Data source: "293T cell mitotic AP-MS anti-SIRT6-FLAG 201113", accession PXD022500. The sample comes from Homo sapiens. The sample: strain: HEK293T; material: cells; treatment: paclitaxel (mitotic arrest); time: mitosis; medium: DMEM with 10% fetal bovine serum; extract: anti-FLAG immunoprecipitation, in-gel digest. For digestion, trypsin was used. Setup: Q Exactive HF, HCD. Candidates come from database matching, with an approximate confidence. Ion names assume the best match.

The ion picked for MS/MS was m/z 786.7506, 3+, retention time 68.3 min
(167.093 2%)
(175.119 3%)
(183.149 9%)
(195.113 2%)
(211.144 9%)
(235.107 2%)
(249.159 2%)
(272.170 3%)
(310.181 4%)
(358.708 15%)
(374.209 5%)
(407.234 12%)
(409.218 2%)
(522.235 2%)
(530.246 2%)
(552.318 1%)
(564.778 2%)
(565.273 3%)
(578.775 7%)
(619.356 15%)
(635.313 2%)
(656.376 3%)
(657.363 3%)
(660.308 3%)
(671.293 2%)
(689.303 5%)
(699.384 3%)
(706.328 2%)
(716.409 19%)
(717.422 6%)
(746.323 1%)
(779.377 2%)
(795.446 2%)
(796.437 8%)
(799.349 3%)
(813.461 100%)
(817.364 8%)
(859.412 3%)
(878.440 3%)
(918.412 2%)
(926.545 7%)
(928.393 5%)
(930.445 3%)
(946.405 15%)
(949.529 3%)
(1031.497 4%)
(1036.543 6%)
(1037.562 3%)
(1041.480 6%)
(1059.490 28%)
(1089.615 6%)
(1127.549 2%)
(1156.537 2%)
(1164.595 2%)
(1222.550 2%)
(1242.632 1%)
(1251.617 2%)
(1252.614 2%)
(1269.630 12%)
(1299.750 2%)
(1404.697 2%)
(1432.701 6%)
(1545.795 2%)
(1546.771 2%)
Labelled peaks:
- y1, 175.119
- internal LP-CO, 183.149
- internal PP, 195.113
- internal LP, 211.144
- internal FS, 235.107
- y5++, 310.181
- y6++, 358.708
- internal PLY, 374.209
- y7++, 407.234
- y3, 409.218
- b8++, 530.246
- internal PPPIF, 552.318
- b9++, 578.775
- y5, 619.356
- b10++, 635.313
- b5-H2O, 671.293
- b5, 689.303
- y6-NH3, 699.384
- y6, 716.409
- y7-H2O, 795.446
- y7-NH3, 796.437
- b6-H2O, 799.349
- y7, 813.461
- b6, 817.364
- a7, 918.412
- y8, 926.545
- b7-H2O, 928.393
- b7, 946.405
- a8, 1031.497
- b8-H2O, 1041.480
- b8, 1059.490
- y9, 1089.615
- b9, 1156.537
- b10-H2O, 1251.617
- b10-H2O M+1, 1252.614
- b10, 1269.630
- y11, 1299.750
- a11, 1404.697
- b11, 1432.701
Candidate: [+57.0215]-EAFFHQELPLYIPPPIFSR
Chance of being right: 40%
Lower-ranked matches: EAFFH[+57.0215]QELPLYIPPPIFSR, 25%; E[+57.0215]AFFHQELPLYIPPPIFSR, 5%
These differ only in where the modification sits.
Neutral mass: 2357.230 Da